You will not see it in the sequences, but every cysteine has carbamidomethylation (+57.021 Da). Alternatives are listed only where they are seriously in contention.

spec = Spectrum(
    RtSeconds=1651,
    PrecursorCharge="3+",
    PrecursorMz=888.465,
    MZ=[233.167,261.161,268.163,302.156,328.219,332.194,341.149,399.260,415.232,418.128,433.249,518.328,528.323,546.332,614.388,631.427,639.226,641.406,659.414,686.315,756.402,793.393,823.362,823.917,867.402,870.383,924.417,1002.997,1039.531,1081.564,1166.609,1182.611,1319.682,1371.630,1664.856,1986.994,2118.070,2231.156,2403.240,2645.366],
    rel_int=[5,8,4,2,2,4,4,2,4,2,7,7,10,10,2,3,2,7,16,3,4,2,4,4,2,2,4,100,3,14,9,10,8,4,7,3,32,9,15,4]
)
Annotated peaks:
- y6, 756.402
- y9, 1081.564
- y10, 1182.611
- y11, 1319.682
- y14, 1664.856
- y17²⁺, 1002.997
- y18, 2118.070
- y19, 2231.156
- y20²⁺, 1166.609
- y21, 2403.240
- b2, 261.161
- b3, 332.194
- b4, 433.249
- b5, 546.332
- b6, 659.414
- y14-H2O²⁺, 823.917
- y17-H2O, 1986.994
- b4-H2O, 415.232
- b5-H2O, 528.323
- b6-H2O, 641.406
- a2, 233.167
- int. PQD, 341.149
- int. ATLL, 399.260
- int. PQDPTF, 686.315
Top hit: LFATLLPQDPTFHTPLDLYAYAR (90%)
Elemental formula: C127H187N29O34
Theoretical neutral mass: 2662.3795 Da
Bonds covered: 10 of 22
Observed mass: 2662.373 Da

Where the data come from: Enzyme used for proteolysis: trypsin. Instrument used: TripleTOF 5600.